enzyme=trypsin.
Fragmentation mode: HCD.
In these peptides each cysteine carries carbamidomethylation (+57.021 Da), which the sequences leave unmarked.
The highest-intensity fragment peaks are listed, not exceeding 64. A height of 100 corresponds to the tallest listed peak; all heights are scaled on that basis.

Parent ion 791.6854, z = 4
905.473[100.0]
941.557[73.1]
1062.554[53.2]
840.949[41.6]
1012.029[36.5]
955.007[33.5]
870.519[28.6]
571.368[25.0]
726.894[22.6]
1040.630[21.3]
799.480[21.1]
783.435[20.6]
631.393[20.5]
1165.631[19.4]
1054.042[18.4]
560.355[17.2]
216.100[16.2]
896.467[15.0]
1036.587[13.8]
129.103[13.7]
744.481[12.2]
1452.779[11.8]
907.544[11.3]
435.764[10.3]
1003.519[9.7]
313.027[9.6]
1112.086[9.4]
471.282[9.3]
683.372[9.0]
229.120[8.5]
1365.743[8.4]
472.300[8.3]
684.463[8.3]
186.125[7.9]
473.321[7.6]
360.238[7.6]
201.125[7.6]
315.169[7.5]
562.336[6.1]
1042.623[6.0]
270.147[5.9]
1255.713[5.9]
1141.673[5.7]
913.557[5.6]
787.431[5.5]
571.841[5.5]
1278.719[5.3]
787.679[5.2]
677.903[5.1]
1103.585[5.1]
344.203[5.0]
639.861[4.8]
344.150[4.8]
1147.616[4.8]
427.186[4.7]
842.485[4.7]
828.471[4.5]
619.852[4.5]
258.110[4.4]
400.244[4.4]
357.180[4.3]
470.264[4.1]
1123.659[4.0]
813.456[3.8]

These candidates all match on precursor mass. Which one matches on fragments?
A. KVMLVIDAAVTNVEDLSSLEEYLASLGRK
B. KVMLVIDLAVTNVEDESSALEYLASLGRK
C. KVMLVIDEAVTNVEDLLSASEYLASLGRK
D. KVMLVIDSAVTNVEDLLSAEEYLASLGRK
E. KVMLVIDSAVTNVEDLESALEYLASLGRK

A (KVMLVIDAAVTNVEDLSSLEEYLASLGRK). Matched b and y ions per candidate: 34 for A, 11 for B, 11 for C, 12 for D and 11 for E.

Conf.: 0.99
Peak identities:
  129.103 y1-H2O
  201.125 VT internal
  216.100 TN internal
  229.120 ID internal
  258.110 DAA internal
  315.169 VTN internal
  344.150 VED internal
  344.203 VML internal
  357.180 DAAV internal
  360.238 y3
  400.244 b7++
  435.764 b8++
  471.282 b9++
  472.300 b4
  473.321 y4
  560.355 y5
  562.336 b11-H2O++
  571.368 b5
  619.852 b12-NH3++
  631.393 y6
  639.861 y11++
  677.903 b13++
  683.372 y12++
  726.894 y13++
  744.481 y7
  783.435 y14++
  787.431 parent-NH3++++
  787.679 parent-NH3++++ 13C
  799.480 b7
  840.949 y15++
  870.519 b8
  896.467 y16-H2O++
  905.473 y16++
  907.544 y8
  913.557 a9
  941.557 b9
  955.007 y17++
  1003.519 y18-NH3++
  1012.029 y18++
  1036.587 y9
  1040.630 b10
  1054.042 y19-NH3++
  1062.554 y19++
  1112.086 y20++
  1123.659 b11-H2O
  1141.673 b11
  1147.616 y21++
  1165.631 y10
  1255.713 b12
  1278.719 y11
  1365.743 y12
  1452.779 y13